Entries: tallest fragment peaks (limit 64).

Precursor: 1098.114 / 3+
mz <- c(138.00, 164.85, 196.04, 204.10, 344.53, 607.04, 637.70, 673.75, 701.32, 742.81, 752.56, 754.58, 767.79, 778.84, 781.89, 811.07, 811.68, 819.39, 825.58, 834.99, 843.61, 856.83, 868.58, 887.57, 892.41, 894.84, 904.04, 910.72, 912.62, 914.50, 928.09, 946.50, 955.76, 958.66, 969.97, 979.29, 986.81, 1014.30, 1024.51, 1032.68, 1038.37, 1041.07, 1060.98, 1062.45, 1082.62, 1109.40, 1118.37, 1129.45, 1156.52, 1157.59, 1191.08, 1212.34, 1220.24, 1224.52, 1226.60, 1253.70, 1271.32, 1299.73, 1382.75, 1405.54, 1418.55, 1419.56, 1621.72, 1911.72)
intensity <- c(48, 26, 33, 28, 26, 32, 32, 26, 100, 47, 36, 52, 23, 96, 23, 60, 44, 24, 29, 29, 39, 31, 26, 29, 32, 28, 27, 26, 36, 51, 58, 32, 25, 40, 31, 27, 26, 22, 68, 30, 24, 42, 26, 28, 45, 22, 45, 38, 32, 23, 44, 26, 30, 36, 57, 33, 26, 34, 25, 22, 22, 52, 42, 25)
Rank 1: not identified
Neutral mass: 3291.320 Da

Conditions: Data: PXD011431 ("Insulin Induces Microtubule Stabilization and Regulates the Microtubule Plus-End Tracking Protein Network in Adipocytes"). Species listed for the study: Rattus norvegicus and Mus musculus. The study asks how insulin regulates microtubules and the plus-end tracking protein network, centred on CLASP2 and G2L1, in 3T3-L1 adipocytes. Targeted phosphoproteomics of immunoprecipitated proteins in insulin-treated versus untreated cells, and G2L1 interactome studies, were done by gel-based LC-MS. The fragment scans are low resolution (about ±0.5 m/z).